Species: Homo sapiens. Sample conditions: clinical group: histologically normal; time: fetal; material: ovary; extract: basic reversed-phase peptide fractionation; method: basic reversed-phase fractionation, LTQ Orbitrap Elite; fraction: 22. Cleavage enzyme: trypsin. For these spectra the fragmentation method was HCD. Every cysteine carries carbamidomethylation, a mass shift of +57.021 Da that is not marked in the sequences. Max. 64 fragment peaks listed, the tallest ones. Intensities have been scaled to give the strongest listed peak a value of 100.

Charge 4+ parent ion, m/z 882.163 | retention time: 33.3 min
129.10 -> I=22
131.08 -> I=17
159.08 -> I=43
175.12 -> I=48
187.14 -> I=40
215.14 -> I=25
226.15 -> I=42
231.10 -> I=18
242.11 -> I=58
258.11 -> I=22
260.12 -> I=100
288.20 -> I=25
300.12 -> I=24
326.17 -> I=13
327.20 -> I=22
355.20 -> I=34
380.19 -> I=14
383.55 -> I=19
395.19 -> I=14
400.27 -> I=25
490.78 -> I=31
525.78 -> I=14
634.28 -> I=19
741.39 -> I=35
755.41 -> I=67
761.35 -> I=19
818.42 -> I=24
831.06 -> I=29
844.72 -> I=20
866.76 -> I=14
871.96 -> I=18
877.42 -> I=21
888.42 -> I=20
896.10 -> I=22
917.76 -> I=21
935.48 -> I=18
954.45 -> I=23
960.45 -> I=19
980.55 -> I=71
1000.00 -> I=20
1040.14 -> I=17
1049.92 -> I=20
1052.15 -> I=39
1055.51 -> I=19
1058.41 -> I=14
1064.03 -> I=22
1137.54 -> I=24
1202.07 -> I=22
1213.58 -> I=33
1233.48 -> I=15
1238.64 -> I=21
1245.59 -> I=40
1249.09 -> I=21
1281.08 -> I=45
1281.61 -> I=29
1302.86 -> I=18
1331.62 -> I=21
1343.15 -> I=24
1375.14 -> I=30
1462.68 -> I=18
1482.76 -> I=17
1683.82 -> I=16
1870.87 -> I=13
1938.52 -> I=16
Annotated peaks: b3 = 260.12; y8 = 980.55; y6 = 755.41; b3-H2O = 242.11; y1 = 175.12; y22++ = 1281.08; b2 = 159.08; PK internal = 226.15; TL-CO internal = 187.14; y21++ = 1245.59; y13++ = 741.39; b4-H2O = 355.20; y21-CH4SO++ = 1213.58; y8++ = 490.78; y24++ = 1375.14; TL internal = 215.14; y3 = 400.27; y19++ = 1137.54; y18++ = 1064.03; y20++ = 1202.07; QE internal = 258.11; y23++ = 1331.62; y10 = 1238.64; y22-CH4SO++ = 1249.09; y17++ = 1000.00; y18-NH3++ = 1055.51; TE internal = 231.10; y16++ = 935.48; a2 = 131.08
Call: SATLSSTESTASEM[Oxidation]QEEMKGSVEEPKPEEPKR
How sure: 0.99
Calculated monoisotopic mass: 3524.6134 Da | Intensity explained: 59% | Bond coverage: 17 of 31 | Precursor neutral mass: 3524.623 Da | Stretches of unproven order: S1-A2, L4-E8, E17-K19, G20-V22, P25-K26, P27-E29, P30-K31